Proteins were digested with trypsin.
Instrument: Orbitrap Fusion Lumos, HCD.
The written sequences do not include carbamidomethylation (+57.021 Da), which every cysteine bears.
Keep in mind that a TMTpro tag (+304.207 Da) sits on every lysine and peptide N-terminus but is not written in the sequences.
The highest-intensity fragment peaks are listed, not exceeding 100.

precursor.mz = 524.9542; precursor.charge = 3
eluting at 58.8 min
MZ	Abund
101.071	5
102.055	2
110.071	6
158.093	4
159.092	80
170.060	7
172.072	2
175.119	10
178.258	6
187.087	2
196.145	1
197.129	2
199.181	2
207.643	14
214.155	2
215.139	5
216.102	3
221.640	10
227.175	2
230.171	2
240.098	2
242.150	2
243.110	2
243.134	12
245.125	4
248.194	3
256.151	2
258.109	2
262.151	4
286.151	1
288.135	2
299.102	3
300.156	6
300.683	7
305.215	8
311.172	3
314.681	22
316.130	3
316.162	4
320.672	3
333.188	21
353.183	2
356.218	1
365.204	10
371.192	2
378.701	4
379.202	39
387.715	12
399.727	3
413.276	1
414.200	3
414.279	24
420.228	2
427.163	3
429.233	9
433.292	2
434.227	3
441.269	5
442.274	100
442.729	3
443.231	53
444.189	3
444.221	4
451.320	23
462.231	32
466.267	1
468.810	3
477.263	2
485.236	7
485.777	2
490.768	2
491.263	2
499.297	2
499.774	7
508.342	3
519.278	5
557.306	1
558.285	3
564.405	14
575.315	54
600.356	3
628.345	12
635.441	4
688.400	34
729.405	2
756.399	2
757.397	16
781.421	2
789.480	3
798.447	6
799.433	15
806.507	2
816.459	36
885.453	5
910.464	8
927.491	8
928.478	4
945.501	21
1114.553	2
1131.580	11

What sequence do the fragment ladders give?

The precursor ion (m/z 524.9542, charge 3+) has a neutral mass of 1571.841 Da.

With water plus a proton (19.018) as the starting point, the y ladder from the C-terminus reads:
y1 175.119: +156.101 = R
y2 262.151: +87.032 = S
y3 333.188: +71.037 = A
y4 462.231: +129.043 = E
y5 575.315: +113.084 = L/I
y6 688.400: +113.085 = L/I
y7 816.459: +128.059 = Q
y8 945.501: +129.042 = E
y9 1131.580: +186.079 = W
Last y ion to MH+: 441.27 = H with the terminal +304.21

b fragments, read from the N-terminus, starting with one proton (1.007):
b1 442.274: +441.267 = H with the terminal +304.21
b3 757.397: +315.123 = maybe E + W; order not shown
b4 885.453: +128.056 = Q

Match: HWEQLLEASR, calculated mass 1571.838 Da. Telling L from I takes more than these masses.

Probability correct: 99%
Annotation:
101.071  immonium Q
102.055  immonium E
110.071  immonium H
158.093  y1-NH3
159.092  immonium W
175.119  y1
199.181  LL-CO internal
214.155  QL-CO internal
215.139  LE-CO internal
221.640  b1++
227.175  LL internal
240.098  EQ-H2O internal
242.150  QL internal
243.134  LE internal
245.125  y2-NH3
258.109  EQ internal
262.151  y2
288.135  WE-CO internal
305.215  intact tag
314.681  b2++
316.130  WE internal
316.162  y3-NH3
333.188  y3
353.183  EQL-H2O internal
356.218  LLE internal
371.192  EQL internal
379.202  b3++
399.727  y7-H2O++
414.279  a1
434.227  b4-H2O++
442.274  b1
443.231  b4++
444.189  WEQ internal
444.221  y4-H2O
462.231  y4
490.768  b5-H2O++
491.263  b5-NH3++
499.774  b5++
519.278  parent-NH3+++
557.306  y5-H2O
558.285  y5-NH3
575.315  y5
600.356  a2
688.400  y6
729.405  a3
757.397  b3
798.447  y7-H2O
799.433  y7-NH3
816.459  y7
885.453  b4
927.491  y8-H2O
928.478  y8-NH3
945.501  y8
1114.553  y9-NH3
1131.580  y9